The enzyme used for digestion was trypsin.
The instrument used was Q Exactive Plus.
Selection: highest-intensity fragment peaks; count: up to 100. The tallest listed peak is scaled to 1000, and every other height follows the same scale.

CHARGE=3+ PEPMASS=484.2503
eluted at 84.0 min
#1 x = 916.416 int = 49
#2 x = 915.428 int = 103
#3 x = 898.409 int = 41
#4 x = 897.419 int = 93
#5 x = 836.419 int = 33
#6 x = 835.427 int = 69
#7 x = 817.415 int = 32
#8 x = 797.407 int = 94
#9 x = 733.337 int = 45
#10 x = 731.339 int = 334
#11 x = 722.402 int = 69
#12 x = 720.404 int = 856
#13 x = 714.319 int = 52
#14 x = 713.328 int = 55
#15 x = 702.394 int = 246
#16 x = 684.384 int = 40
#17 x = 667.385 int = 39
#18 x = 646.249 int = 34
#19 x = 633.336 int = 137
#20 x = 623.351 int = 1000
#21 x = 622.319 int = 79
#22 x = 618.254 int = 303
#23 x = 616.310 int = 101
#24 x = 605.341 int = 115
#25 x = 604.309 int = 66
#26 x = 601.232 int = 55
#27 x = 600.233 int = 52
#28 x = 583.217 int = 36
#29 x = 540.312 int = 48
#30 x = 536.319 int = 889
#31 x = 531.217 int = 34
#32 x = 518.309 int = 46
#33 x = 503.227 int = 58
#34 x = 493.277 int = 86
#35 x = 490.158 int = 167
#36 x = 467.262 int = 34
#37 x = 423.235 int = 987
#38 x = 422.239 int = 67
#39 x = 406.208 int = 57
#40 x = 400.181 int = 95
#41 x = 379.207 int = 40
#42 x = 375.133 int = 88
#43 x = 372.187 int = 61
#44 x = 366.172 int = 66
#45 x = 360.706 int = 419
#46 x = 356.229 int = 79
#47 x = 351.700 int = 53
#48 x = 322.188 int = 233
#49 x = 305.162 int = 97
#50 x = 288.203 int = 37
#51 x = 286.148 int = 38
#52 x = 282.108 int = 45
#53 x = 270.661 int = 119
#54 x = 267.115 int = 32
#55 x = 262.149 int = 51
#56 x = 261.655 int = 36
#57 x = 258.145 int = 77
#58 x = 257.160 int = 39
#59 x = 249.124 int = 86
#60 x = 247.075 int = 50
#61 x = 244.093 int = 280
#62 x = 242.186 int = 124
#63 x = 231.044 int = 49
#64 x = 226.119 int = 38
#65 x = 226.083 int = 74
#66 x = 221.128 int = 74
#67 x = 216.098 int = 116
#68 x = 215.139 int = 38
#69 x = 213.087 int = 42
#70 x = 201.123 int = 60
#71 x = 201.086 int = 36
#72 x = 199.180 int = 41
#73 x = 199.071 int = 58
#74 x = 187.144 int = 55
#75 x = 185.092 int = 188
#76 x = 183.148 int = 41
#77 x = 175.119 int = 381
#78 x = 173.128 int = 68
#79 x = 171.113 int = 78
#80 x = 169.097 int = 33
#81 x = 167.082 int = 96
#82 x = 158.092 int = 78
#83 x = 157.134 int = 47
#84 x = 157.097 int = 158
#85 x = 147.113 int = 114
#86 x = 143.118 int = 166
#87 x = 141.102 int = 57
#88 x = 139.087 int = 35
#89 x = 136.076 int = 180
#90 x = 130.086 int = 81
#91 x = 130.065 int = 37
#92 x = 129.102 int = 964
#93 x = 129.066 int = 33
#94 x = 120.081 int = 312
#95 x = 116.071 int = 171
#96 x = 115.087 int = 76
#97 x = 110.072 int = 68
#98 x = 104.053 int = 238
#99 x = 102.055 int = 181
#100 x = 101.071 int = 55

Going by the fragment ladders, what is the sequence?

For the precursor at m/z 484.2503 in charge state 3+, the neutral mass is 1449.729 Da.

With water plus a proton (19.018) as the starting point, the y ladder from the C-terminus reads:
y1 175.119: +156.101 = R
y2 322.188: +147.069 = F
y3 423.235: +101.047 = T
y4 536.319: +113.084 = L/I
y5 623.351: +87.032 = S
y6 720.404: +97.053 = P
y7 835.427: +115.023 = D
The whole peptide (MH+) lies 615.31 above the last y ion, matching residues left unassigned

b series from the N-terminal end, starting value H+ (1.007):
b2 242.186: +241.179 = a gap that could be K + L/I
b3 356.229: +114.043 = N
b5 616.310: +260.081 = a gap that could be E + M
b6 731.339: +115.029 = D
b8 915.428: +184.089 = a gap that could be P + S

Together the steps give [gap 241.179]N[gap 260.081]DPSLTFR, with each open stretch written as its mass. Mass does not tell L from I, so L stands for either.

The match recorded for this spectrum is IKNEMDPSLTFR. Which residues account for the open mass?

- IK: calculated 241.179, observed 241.179
- EM: calculated 260.083, observed 260.081
Whole peptide: calculated 1449.729 Da, measured 1449.729.

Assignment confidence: 0.95
Fragment matches: 175.119: y1, 322.188: y2, 423.235: y3, 536.319: y4, 623.351: y5, 720.404: y6, 360.706: y6++, 835.427: y7, 242.186: b2, 356.229: b3, 616.310: b5, 731.339: b6, 366.172: b6++, 915.428: b8, 158.092: y1-NH3, 305.162: y2-NH3, 406.208: y3-NH3, 518.309: y4-H2O, 605.341: y5-H2O, 702.394: y6-H2O, 351.700: y6-H2O++, 817.415: y7-H2O, 467.262: b4-H2O, 713.328: b6-H2O, 714.319: b6-NH3, 897.419: b8-H2O, 157.097: int(PS-CO), 167.082: int(PS-H2O), 173.128: int(SL-CO), 185.092: int(PS), 187.144: int(LT-CO), 201.123: int(SL), 213.087: int(DP), 215.139: int(LT), 216.098: int(NE-CO), 221.128: int(TF-CO), 226.083: int(NE-H2O), 244.093: int(NE), 247.075: int(MD), 249.124: int(TF), 372.187: int(KNE), 375.133: int(NEM), 490.158: int(NEMD), 503.227: int(KNEM), 102.055: Imm-E, 104.053: Imm-M, 120.081: Imm-F